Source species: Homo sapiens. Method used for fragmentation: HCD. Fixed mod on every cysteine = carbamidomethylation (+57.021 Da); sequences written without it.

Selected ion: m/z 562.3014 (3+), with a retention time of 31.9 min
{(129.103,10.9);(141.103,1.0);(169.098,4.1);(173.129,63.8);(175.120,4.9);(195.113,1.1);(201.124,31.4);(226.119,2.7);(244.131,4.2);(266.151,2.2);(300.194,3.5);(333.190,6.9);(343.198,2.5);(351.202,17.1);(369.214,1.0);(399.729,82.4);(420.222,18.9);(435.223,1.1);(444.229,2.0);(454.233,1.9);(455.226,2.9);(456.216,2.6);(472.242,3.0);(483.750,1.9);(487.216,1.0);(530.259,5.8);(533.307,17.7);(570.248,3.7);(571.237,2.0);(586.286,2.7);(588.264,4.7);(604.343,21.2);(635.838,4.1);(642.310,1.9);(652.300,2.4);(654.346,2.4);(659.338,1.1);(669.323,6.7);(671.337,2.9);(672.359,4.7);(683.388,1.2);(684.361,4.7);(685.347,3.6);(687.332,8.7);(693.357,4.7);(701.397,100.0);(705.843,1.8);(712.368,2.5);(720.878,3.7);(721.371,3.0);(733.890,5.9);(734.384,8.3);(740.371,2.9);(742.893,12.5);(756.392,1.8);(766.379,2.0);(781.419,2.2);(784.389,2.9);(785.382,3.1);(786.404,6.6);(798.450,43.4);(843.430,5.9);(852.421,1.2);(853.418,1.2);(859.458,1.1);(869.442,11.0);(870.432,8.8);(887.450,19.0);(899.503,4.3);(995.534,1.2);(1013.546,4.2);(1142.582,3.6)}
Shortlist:
#1 SLVDKENTPPALSGTR [high]
Elemental formula: C71H121N21O26
Calculated monoisotopic mass: 1683.8792 Da
Order not shown by the fragments: S1-L2, G14-T15
Annotation: [(701.40, "y7"), (399.73, "y8^2+"), (173.13, "a2"), (798.45, "y8"), (201.12, "b2"), (604.34, "y6"), (887.45, "b8"), (420.22, "y4"), (533.31, "y5"), (351.20, "y7^2+"), (742.89, "y14^2+"), (869.44, "b8-H2O"), (870.43, "b8-NH3"), (734.38, "y14-NH3^2+"), (333.19, "y3"), (786.40, "b7"), (733.89, "y14-H2O^2+"), (175.12, "y1"), (693.36, "y13^2+"), (672.36, "b6"), (899.50, "y9"), (244.13, "int(DK)"), (1013.55, "y10"), (169.10, "int(PA)"), (635.84, "y12^2+"), (1142.58, "y11"), (300.19, "b3"), (472.24, "int(VDKE)"), (343.20, "int(VDK)"), (654.35, "b6-H2O"), (266.15, "int(PPA)"), (781.42, "y8-NH3"), (444.23, "b8^2+"), (483.75, "b9-H2O^2+"), (995.53, "y10-H2O"), (683.39, "y7-H2O"), (435.22, "b8-H2O^2+"), (859.46, "a8"), (195.11, "int(PP)"), (487.22, "int(DKEN)"), (141.10, "int(PA-CO)"), (369.21, "int(PALS)")]